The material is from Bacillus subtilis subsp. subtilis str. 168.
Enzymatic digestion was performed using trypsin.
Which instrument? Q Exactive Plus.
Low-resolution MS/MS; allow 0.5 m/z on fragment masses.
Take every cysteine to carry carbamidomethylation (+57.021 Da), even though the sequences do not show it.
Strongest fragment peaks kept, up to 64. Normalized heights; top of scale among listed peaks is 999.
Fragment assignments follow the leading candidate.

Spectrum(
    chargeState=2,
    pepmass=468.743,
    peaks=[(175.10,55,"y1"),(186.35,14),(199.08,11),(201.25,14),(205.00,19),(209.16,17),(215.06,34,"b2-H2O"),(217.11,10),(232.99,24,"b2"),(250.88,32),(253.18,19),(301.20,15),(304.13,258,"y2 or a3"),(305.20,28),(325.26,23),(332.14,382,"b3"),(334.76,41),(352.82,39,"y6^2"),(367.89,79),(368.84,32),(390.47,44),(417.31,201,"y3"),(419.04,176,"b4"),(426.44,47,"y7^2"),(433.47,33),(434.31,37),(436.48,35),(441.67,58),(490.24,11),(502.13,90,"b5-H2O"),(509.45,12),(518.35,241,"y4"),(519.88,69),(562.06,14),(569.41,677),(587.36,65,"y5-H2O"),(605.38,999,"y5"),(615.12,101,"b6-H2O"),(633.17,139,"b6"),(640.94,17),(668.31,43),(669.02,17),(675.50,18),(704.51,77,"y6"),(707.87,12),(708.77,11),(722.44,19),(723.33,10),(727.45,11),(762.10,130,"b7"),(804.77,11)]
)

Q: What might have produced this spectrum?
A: (+27.99)-GFVSTIER (90%)

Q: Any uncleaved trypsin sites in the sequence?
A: Missed sites: 0.

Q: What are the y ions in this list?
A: y1, y3, y4, y5, y6 and y7.

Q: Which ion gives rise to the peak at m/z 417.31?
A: m/z 417.31 corresponds to y3, i.e. the last 3 residues (IER), charge 1+.